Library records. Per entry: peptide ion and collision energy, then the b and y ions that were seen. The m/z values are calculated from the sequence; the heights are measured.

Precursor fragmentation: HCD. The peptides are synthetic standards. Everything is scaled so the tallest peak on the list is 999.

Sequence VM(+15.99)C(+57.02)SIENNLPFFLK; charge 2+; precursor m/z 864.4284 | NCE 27
147.11 Th, 90 y1;
247.11 Th, 400 b2;
260.20 Th, 150 y2;
407.14 Th, 180 b3;
407.27 Th, 130 y3;
494.17 Th, 110 b4;
554.33 Th, 60 y4;
607.26 Th, 60 b5;
651.39 Th, 999 y5;
736.30 Th, 50 b6;
741.38 Th, 90 y12++;
764.47 Th, 130 y6;
814.89 Th, 110 y13++;
850.34 Th, 30 b7;
878.51 Th, 130 y7;
964.39 Th, 60 b8;
992.56 Th, 280 y8;
1077.47 Th, 170 b9;
1121.60 Th, 589 y9;
1234.68 Th, 220 y10;
1321.72 Th, 300 y11;
1468.66 Th, 10 b12;
1481.75 Th, 639 y12

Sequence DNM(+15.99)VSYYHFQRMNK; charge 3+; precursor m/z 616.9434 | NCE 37
147.11 Th, 433 y1;
230.08 Th, 466 b2;
261.16 Th, 100 y2;
377.11 Th, 400 b3;
412.22 Th, 100 y6++;
480.75 Th, 533 y7++;
562.28 Th, 333 y8++;
643.81 Th, 233 y9++;
676.36 Th, 566 y5;
687.32 Th, 633 y10++;
736.86 Th, 266 y11++;
823.42 Th, 999 y6;
960.48 Th, 633 y7;
1123.55 Th, 233 y8

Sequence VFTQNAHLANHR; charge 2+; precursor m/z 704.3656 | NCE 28
175.12 Th, 300 y1;
247.14 Th, 290 b2;
312.18 Th, 170 y2;
348.19 Th, 100 b3;
374.20 Th, 60 y6++;
409.72 Th, 30 y7++;
426.22 Th, 260 y3;
466.74 Th, 100 y8++;
476.25 Th, 20 b4;
497.26 Th, 509 y4;
530.77 Th, 180 y9++;
581.30 Th, 999 y10++;
590.29 Th, 40 b5;
610.34 Th, 529 y5;
654.83 Th, 430 y11++;
661.33 Th, 110 b6;
747.40 Th, 729 y6;
798.39 Th, 200 b7;
818.44 Th, 370 y7;
911.47 Th, 170 b8;
932.48 Th, 519 y8;
982.51 Th, 100 b9;
1060.54 Th, 200 y9;
1096.55 Th, 60 b10;
1161.59 Th, 300 y10;
1233.61 Th, 80 b11;
1308.66 Th, 20 y11

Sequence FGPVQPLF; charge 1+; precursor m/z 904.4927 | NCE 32
166.09 Th, 140 y1;
279.17 Th, 599 y2;
302.15 Th, 609 b3;
376.22 Th, 919 y3;
401.22 Th, 999 b4;
504.28 Th, 220 y4;
529.28 Th, 849 b5;
626.33 Th, 160 b6;
700.40 Th, 190 y6;
739.41 Th, 200 b7

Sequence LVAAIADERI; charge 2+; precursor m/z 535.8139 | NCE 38
213.16 Th, 759 b2;
284.20 Th, 420 b3;
288.20 Th, 160 y2;
355.23 Th, 120 b4;
358.70 Th, 20 y6++;
417.25 Th, 999 y3;
532.27 Th, 130 y4;
603.31 Th, 500 y5;
716.39 Th, 280 y6;
787.43 Th, 270 y7;
858.47 Th, 919 y8;
957.54 Th, 70 y9

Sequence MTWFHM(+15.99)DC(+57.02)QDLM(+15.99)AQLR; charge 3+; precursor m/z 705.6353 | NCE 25
233.10 Th, 363 b2;
374.21 Th, 272 y6++;
416.26 Th, 182 y3;
487.30 Th, 636 y4;
634.33 Th, 726 y5;
684.74 Th, 636 b10++;
747.42 Th, 363 y6;
775.33 Th, 363 y12++;
848.87 Th, 363 y13++;
862.45 Th, 454 y7;
941.91 Th, 999 y14++;
990.50 Th, 182 y8;
992.43 Th, 636 y15++

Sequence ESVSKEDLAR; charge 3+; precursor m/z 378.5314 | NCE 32
175.12 Th, 290 y1;
217.08 Th, 20 b2;
246.16 Th, 360 y2;
359.24 Th, 440 y3;
366.21 Th, 190 y6++;
409.72 Th, 400 y7++;
459.26 Th, 60 y8++;
474.27 Th, 390 y4;
502.77 Th, 10 y9++;
603.31 Th, 999 y5;
731.40 Th, 90 y6;
818.44 Th, 160 y7

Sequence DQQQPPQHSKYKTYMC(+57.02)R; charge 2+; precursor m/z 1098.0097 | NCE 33
175.12 Th, 50 y1;
244.09 Th, 130 b2;
335.15 Th, 30 y2;
372.15 Th, 120 b3;
466.19 Th, 20 y3;
500.21 Th, 40 b4;
629.25 Th, 50 y4;
687.33 Th, 20 y10++;
730.30 Th, 80 y5;
751.36 Th, 40 y11++;
799.88 Th, 170 y12++;
848.41 Th, 999 y13++;
858.40 Th, 60 y6;
959.43 Th, 20 b8;
1021.46 Th, 60 y7;
1040.50 Th, 50 y16++;
1149.55 Th, 40 y8;
1236.59 Th, 110 y9;
1373.65 Th, 40 y10;
1598.76 Th, 20 y12;
1695.81 Th, 30 y13